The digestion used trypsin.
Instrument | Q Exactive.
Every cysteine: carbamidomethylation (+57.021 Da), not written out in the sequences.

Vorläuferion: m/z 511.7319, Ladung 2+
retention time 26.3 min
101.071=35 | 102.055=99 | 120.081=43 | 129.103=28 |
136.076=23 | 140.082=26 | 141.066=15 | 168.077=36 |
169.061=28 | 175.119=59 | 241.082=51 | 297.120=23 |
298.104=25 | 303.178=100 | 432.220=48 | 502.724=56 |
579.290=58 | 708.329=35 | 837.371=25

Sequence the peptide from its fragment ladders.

The neutral mass of the precursor (m/z 511.7319, 2+) is 1021.449 Da.

y ions: C-terminus first, starting mass water plus a proton (19.018):
y1 175.119: +156.101 = R
y2 303.178: +128.059 = Q
y3 432.220: +129.042 = E
y4 579.290: +147.070 = F
y5 708.329: +129.039 = E
y6 837.371: +129.042 = E
Gap from the last y ion to MH+: 185.09 = tentatively A + N, or G + Q, order unknown

That gives {185.09}EEFEQR; these steps do not settle the rest.

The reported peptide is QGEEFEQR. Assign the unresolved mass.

The gap of 185.09 is QG, calculated 185.080.
The whole peptide comes to 1021.446 Da, against 1021.449 measured.

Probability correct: 0.99
Identified fragments:
mz,ion
101.07,a1
102.06,immonium E
120.08,immonium F
168.08,b2-H2O
169.06,b2-NH3
175.12,y1
297.12,b3-H2O
298.10,b3-NH3
303.18,y2
432.22,y3
502.72,precursor-H2O²⁺
579.29,y4
708.33,y5
837.37,y6